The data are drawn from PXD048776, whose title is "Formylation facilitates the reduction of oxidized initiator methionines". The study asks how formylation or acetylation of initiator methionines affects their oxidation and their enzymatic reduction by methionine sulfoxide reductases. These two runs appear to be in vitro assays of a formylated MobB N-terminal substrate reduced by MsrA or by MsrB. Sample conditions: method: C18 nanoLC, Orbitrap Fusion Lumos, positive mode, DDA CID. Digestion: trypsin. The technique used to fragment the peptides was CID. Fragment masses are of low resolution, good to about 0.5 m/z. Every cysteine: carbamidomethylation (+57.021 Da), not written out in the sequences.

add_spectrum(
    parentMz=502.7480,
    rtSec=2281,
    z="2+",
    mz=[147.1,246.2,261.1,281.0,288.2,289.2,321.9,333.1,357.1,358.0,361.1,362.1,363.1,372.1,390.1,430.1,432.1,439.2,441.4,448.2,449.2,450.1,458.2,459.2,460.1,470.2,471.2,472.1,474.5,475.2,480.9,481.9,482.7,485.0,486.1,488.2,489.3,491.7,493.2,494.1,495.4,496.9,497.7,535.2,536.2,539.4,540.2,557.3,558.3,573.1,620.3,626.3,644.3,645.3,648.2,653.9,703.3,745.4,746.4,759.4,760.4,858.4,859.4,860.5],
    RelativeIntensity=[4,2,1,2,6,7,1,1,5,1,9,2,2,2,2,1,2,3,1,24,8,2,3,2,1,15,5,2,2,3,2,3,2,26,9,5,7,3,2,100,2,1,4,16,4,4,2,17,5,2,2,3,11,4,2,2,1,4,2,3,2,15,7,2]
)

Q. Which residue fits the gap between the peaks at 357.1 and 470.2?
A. A residue mass of 113.1, that of leucine or isoleucine (L/I), matches the observed gap of 113.1.

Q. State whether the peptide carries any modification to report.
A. No.

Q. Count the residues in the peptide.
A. A total of 9 residues.

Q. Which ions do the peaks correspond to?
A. 147.1 [y1], 246.2 [y2], 357.1 [b3], 358.0 [b3+i], 361.1 [y3], 362.1 [y3+i], 448.2 [y4], 449.2 [y4+i], 470.2 [b4], 471.2 [b4+i], 494.1 [precursor-H2O(2+)], 535.2 [y5], 536.2 [y5+i], 539.4 [b5-H2O], 557.3 [b5], 558.3 [b5+i], 626.3 [b6-H2O], 644.3 [b6], 645.3 [b6+i], 858.4 [b8], 859.4 [b8+i]

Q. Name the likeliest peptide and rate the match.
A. IDQLSSDVQ - 99%